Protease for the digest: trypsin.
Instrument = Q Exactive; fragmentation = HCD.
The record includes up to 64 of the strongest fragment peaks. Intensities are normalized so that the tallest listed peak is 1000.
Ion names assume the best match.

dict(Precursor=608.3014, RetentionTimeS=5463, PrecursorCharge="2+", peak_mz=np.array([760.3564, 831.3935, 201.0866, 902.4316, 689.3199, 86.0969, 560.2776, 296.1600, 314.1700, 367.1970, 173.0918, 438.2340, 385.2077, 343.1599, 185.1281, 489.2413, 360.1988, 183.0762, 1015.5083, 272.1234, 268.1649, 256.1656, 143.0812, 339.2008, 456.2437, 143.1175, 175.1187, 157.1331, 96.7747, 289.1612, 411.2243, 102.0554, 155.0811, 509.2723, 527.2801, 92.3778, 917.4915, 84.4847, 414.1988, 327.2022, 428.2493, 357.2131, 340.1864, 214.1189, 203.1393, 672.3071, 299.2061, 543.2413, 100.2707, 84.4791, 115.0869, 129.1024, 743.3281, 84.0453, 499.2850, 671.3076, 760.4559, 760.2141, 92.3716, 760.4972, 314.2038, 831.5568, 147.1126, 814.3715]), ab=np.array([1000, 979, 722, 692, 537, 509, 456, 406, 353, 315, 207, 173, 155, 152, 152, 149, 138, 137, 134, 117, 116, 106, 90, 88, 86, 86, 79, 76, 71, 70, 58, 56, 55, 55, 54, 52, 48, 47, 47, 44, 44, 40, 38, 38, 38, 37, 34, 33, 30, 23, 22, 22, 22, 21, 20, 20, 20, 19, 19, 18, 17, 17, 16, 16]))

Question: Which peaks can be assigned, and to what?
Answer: 760.3564: y7; 831.3935: y8; 201.0866: b2; 902.4316: y9; 689.3199: y6; 86.0969: Imm-L/I; 560.2776: y5; 296.1600: b3-H2O; 314.1700: b3; 367.1970: b4-H2O; 173.0918: a2; 438.2340: b5-H2O; 385.2077: b4; 343.1599: internal-AAAE; 185.1281: internal-AL; 489.2413: y4; 360.1988: y3; 183.0762: b2-H2O; 1015.5083: y10; 272.1234: internal-AAE; 256.1656: internal-ALA; 143.0812: internal-AA; 456.2437: b5; 175.1187: y1; 157.1331: internal-AL-CO; 289.1612: y2; 102.0554: a1; 509.2723: b6-H2O; 527.2801: b6; 327.2022: internal-ALAA; 428.2493: a5; 357.2131: a4; 214.1189: internal-AAA; 115.0869: internal-AA-CO; 743.3281: y7-NH3; 84.0453: Imm-E-H2O; 499.2850: a6; 671.3076: y6-H2O; 814.3715: y8-NH3

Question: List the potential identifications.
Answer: EALAAAEAEANR
Certainty: 99%
Other possibilities: none in contention

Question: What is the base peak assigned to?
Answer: The ion observed at m/z 760.3564 is y7. It represents the last 7 residues (AEAEANR), charge 1+.

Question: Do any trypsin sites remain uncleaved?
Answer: It has none.